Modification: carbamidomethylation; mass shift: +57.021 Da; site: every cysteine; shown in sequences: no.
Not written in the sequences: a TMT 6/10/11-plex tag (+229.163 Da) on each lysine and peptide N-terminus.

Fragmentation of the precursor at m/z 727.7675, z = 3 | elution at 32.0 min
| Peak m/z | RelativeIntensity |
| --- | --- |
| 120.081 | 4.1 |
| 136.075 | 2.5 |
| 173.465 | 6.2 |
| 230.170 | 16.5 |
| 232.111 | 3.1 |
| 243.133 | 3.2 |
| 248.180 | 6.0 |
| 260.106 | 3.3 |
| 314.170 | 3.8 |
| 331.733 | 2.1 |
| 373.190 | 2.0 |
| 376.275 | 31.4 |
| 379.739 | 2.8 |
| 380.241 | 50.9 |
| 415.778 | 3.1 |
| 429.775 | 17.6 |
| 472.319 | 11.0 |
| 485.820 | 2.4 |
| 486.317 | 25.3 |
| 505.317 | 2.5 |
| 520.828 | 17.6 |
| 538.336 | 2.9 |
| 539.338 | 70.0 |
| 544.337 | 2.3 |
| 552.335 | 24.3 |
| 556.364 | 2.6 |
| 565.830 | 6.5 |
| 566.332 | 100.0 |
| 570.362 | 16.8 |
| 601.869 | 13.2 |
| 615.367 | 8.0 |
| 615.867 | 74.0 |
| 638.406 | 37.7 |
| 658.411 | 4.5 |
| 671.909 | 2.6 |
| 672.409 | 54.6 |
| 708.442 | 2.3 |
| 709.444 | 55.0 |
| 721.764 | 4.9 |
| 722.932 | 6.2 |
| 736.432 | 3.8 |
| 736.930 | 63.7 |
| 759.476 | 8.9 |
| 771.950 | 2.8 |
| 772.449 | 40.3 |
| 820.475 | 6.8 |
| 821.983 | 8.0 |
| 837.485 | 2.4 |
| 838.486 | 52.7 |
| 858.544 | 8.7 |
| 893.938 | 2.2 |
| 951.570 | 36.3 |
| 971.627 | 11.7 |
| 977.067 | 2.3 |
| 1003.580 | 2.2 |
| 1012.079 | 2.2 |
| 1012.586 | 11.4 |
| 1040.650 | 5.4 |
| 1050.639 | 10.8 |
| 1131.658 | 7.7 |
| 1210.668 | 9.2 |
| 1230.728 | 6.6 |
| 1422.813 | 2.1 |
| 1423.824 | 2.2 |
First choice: KGDVICVLEAVYK [firm]
Modified residues: only the fixed ones; Calculated mass: 2180.2847 Da; Precursor error: -1.9 ppm; Protein: Class E vacuolar protein-sorting machinery protein HSE1 (CTHT_0042300, G0SAH4); Location: 249-261; Measured neutral mass: 2180.281 Da; Residues the ladder does not order: K1-D3
Fragment assignments:
b6^2	566.332
b7^2	615.867
y2	539.338
b9^2	736.930
y4	709.444
b8^2	672.409
y5	838.486
b3^2	380.241
b10^2	772.449
y3	638.406
y6	951.570
y1	376.275
b5^2	486.317
b4^2	429.775
cleaved tag	230.170
b5	971.627
y7	1050.639
y8	1210.668
b3	759.476
b4	858.544
b11^2	821.983
b6	1131.658
y5-18	820.475
b7	1230.728
prec-18^3	721.764
int(LEA)	314.170
int(CV)	260.106
int(LE)	243.133
int(CV-28)	232.111
imm. Y	136.075
y10+i	1423.824
y10	1422.813
int(VIC)	373.190

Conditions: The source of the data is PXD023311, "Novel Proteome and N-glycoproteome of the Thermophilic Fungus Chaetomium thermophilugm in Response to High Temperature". Source organism: Thermochaetoides thermophila. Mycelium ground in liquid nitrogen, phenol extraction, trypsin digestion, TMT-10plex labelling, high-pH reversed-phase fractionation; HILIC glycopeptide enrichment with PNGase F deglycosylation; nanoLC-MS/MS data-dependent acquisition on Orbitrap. Recorded for this sample: strain: CGMCC 3.17990; material: mycelium; medium: CCM medium; time: 3 days growth; temperature: 30, 50 and 55 °C mixed in one TMT set; fraction: 17. Proteins were subjected to digestion with trypsin. The fragmentation method was HCD, and the measurements were made on Q Exactive Plus.